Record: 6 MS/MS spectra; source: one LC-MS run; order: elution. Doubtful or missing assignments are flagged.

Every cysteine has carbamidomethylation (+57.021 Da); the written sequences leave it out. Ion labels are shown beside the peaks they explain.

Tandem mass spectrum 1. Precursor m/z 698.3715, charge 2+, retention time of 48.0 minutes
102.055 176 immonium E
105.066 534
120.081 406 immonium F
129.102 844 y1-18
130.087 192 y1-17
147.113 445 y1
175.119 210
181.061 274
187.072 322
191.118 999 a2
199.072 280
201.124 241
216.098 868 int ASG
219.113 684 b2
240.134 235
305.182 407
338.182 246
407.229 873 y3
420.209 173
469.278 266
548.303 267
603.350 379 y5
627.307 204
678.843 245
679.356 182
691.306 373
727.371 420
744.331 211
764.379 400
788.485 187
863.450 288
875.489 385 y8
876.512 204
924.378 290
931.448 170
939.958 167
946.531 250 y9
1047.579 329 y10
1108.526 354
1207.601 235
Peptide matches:
1. AFETASGKPVPYK picked at isotope +1 (99%)
Mods: none
Calculated mass: 1393.7242 Da
Stretches of unproven order: A1-F2, S6-K8, P9-V10, P11-Y12

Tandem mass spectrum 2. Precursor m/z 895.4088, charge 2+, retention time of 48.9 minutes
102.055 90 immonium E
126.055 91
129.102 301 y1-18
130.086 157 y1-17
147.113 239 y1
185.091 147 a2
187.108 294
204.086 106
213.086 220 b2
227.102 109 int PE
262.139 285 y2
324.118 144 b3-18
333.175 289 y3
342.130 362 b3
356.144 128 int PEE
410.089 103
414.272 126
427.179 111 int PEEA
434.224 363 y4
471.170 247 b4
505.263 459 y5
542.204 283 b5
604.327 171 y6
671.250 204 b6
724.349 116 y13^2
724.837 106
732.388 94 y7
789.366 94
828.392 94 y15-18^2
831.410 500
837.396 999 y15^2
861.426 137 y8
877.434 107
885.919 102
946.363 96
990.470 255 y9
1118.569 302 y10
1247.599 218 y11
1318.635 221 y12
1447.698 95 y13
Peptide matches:
1. DPEEAEKEEQVATADK picked at isotope +1 (99%)
Mods: none
Calculated mass: 1787.8061 Da
Stretches of unproven order: none

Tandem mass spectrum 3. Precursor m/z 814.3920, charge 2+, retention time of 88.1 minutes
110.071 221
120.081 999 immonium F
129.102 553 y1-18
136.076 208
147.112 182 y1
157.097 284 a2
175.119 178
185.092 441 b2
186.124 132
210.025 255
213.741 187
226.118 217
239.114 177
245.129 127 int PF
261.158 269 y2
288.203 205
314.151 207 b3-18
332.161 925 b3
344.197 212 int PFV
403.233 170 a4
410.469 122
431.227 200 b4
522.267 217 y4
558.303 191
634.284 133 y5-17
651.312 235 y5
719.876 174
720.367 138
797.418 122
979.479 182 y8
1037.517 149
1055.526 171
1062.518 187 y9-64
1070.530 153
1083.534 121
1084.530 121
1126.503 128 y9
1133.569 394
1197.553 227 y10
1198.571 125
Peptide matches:
1. SPFVAM[+15.9949]TNIENFNK (99%)
Mods: oxidation on M6
Calculated mass: 1626.7712 Da
Cleavage: one end was not made by the enzyme
Stretches of unproven order: S1-P2, T7-I9, N11-F12

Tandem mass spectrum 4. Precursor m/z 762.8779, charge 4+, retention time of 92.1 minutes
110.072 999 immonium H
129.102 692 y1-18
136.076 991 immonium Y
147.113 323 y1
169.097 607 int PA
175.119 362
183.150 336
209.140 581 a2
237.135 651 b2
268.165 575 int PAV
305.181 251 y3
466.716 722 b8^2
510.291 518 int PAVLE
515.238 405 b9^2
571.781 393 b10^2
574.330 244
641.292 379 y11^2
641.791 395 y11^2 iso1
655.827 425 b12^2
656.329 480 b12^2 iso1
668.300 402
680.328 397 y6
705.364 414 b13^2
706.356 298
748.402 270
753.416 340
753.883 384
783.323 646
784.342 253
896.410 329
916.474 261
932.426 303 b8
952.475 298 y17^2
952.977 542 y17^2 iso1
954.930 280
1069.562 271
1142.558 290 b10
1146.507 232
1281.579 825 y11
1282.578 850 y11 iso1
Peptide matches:
1. HVIDNHTDPIPAVLEIPSKECPYDASK picked at isotope +3 (90%)
Mods: only the fixed ones
Calculated mass: 3044.4913 Da
Stretches of unproven order: H1-V2, I3-D8, P11-A12, L14-I16, P17-C21, P22-D24, A25-S26

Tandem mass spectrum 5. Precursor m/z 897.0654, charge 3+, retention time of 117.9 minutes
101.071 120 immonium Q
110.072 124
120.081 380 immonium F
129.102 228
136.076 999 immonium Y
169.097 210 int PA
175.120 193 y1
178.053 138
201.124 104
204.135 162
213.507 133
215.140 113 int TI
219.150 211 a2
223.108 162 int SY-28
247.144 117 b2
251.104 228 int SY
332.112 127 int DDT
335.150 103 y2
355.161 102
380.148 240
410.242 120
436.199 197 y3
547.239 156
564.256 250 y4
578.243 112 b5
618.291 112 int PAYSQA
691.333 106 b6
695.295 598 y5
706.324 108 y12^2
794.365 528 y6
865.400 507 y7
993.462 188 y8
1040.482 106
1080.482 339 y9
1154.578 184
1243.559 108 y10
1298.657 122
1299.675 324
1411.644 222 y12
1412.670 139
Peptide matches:
1. FVDDTIYGDSYPAYSQAVMQTCR picked at isotope +2 (99%)
Mods: only the fixed ones
Calculated mass: 2686.1680 Da
Stretches of unproven order: F1-V2, D3-T5, Y7-Y11, P12-A13

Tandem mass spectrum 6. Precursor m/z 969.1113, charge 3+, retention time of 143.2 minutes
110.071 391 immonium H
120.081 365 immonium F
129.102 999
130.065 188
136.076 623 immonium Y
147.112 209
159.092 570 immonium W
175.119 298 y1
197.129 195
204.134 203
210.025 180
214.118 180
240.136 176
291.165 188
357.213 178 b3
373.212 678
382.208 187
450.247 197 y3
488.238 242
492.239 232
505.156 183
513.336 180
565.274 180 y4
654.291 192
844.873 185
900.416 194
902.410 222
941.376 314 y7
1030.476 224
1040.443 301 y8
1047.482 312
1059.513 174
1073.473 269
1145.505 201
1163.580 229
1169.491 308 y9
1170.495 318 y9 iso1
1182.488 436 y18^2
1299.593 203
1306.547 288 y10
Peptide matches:
1. KLDAIFN[+0.9840]NFGQYWHEVTCDDQFR picked at isotope +1 (30%)
2. KLDAIFNN[+0.9840]FGQYWHEVTCDDQFR picked at isotope +1 (25%)
3. KLDAIFNNFGQYWHEVTCDDQFR picked at isotope +2 (20%)
4. KLDAIFNNFGQ[+0.9840]YWHEVTCDDQFR picked at isotope +1 (10%)
Either deamidation, or the instrument picked a heavier isotope.

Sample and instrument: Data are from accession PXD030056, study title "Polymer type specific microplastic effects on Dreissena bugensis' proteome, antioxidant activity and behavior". Organism(s): Dreissena rostriformis bugensis. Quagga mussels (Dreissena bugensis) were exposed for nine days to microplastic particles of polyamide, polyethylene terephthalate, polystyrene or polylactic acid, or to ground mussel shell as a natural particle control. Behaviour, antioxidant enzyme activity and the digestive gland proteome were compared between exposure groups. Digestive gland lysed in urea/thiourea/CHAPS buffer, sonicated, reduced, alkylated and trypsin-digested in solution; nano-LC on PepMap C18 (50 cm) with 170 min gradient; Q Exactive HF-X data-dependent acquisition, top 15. Sample conditions: material: digestive gland. Protease for the digest: trypsin. Instrument: Q Exactive HF-X.